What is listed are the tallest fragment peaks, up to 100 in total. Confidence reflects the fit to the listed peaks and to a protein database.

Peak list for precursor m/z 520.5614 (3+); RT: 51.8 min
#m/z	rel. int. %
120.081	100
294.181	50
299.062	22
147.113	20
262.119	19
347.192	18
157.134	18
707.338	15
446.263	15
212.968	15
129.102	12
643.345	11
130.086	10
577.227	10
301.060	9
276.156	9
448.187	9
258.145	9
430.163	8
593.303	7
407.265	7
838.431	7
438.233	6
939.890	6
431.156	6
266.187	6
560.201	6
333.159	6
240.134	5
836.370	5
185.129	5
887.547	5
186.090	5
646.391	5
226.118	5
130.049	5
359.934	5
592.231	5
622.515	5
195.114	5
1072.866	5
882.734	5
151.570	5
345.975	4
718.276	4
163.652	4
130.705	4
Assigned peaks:
| m/z | ion |
|---|---|
| 147.113 | y1 |
| 276.156 | y2 |
| 347.192 | y3 |
| 446.263 | y4 |
| 593.303 | y5 |
| 707.338 | y6 |
| 836.370 | y7 |
| 262.119 | b2 |
| 333.159 | b3 |
| 448.187 | b4 |
| 577.227 | b5 |
| 129.102 | y1-H2O |
| 130.086 | y1-NH3 |
| 258.145 | y2-H2O |
| 643.345 | y6-CH4SO |
| 431.156 | b4-NH3 |
| 560.201 | b5-NH3 |
| 120.081 | imm. F |
Best candidate: FNADEFENM(+15.99)VAEK [firm]
Modified residues: oxidation on M9; Formula: C67H98N16O25S; Calculated monoisotopic mass: 1558.6610 Da; Precursor error: +0.9 ppm; Matched intensity: 54%; Bond coverage: 11 of 12; Protein match: Large ribosomal subunit protein uL16 (RPL10, Q9XSI3); Location: 176-188; Species: Bos taurus; Measured neutral mass: 1558.662 Da; Order taken from the database: F1-N2

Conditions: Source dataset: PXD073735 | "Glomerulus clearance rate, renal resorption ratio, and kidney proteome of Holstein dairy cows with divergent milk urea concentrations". The sample derives from Bos taurus. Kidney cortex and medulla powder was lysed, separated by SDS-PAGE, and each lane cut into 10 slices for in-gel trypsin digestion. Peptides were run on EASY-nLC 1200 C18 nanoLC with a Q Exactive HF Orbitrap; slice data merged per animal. Sample conditions: strain: German Holstein; material: kidney cortex and medulla; medium: total mixed ration, 15% crude protein. Digest: trypsin. Data were collected on Q Exactive HF.